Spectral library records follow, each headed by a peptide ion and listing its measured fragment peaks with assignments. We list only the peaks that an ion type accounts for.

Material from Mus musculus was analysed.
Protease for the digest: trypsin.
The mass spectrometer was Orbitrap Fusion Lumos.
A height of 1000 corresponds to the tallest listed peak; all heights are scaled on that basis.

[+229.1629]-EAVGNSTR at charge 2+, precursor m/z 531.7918
787.416;146 "b6"
769.405;76 "b6-H2O"
759.420;78 "a6"
704.370;464 "y7"
700.384;359 "b5"
672.389;108 "a5"
633.332;108 "y6"
586.341;336 "b4"
534.264;127 "y5"
529.319;375 "b3"
522.788;191 "precursor-H2O 2+"
517.236;42 "y5-NH3"
501.324;88 "a3"
460.216;92 "y4-NH3"
430.250;491 "b2"
402.256;89 "a2"
363.199;50 "y3"
359.214;300 "b1"
346.173;69 "y3-NH3"
331.219;372 "a1"
276.167;119 "y2"
259.141;170 "y2-NH3"
230.171;581 "whole tag"
189.087;44 "int(ST)"
175.119;1000 "y1"
171.077;115 "int(ST-H2O)"
158.093;367 "y1-NH3"
157.109;37 "y1-H2O"
Match confidence: very strong, 99%

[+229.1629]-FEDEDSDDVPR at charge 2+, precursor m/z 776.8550
1182.461;505 "b8"
1067.437;240 "b7"
865.378;315 "b5"
688.326;259 "y6"
621.307;413 "b3"
486.268;351 "y4"
371.241;1000 "y3"
272.172;321 "y2"
255.145;504 "y2-NH3"
230.171;784 "whole tag"
175.119;537 "y1"
Match confidence: very strong, 99%